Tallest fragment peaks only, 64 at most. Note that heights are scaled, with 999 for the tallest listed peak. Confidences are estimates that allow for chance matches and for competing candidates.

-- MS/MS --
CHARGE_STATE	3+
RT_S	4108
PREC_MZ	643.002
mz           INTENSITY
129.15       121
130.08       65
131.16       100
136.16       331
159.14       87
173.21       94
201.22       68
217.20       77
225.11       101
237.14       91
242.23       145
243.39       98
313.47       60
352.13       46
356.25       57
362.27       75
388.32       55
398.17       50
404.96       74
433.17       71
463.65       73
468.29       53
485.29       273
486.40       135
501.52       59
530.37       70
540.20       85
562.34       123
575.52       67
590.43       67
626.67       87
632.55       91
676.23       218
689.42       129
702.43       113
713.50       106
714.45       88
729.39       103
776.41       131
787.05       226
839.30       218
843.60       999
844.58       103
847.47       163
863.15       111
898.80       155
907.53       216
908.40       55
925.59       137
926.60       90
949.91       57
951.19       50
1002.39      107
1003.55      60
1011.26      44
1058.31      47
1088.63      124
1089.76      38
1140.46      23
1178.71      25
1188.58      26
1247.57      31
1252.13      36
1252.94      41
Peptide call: LQLDRISVYYNEATGGK (prob. 99%)
Molecular formula: C85H135N23O28; Monoisotopic mass: 1925.9847 Da; Intensity explained: 53%; Bond coverage: 11 of 16; Termini: one end was not made by the enzyme
Peak assignments: [(131.16, "y3²⁺"), (362.27, "y4"), (433.17, "y5"), (217.20, "y5²⁺"), (562.34, "y6"), (676.23, "y7"), (839.30, "y8"), (1002.39, "y9"), (1188.58, "y11"), (729.39, "y13²⁺"), (787.05, "y14²⁺"), (843.60, "y15²⁺"), (242.23, "b2"), (925.59, "b8"), (1088.63, "b9"), (626.67, "b10²⁺"), (129.15, "y1-H2O"), (225.11, "b2-NH3"), (907.53, "y16²⁺ or b8-H2O"), (136.16, "imm(Y)"), (926.60, "b8 isotope"), (1003.55, "y9 isotope"), (1089.76, "b9 isotope")]

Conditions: Organism: Homo sapiens. Proteins were subjected to digestion with trypsin. Data were collected with HCD fragmentation on Orbitrap Fusion. Fragment m/z values are accurate only to about 0.5.